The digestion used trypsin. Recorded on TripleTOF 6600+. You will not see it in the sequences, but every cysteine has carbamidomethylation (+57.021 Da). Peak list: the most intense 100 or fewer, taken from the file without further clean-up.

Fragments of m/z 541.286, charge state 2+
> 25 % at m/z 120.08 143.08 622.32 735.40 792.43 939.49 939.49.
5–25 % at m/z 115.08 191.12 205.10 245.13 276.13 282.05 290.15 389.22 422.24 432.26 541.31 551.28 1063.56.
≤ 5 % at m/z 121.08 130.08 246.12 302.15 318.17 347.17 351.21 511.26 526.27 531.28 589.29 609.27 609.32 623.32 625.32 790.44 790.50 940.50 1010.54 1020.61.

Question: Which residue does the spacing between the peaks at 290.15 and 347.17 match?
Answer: Observed difference: 57.02. Matching residue: glycine (G). Residue mass: 57.02.

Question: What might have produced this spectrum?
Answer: AAFGLAEAGFK
Probability correct: 0.99
Other candidates: none in contention

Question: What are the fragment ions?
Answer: 351.21 (y3); 422.24 (y4); 551.28 (y5); 622.32 (y6); 735.40 (y7); 792.43 (y8); 939.49 (y9); 1010.54 (y10); 143.08 (b2); 290.15 (b3); 347.17 (b4); 130.08 (y1-NH3); 115.08 (a2); 205.10 (int(FG)); 389.22 (int(AFGL)); 120.08 (Imm-F); 121.08 (Imm-F isotope); 623.32 (y6 isotope); 940.50 (y9 isotope)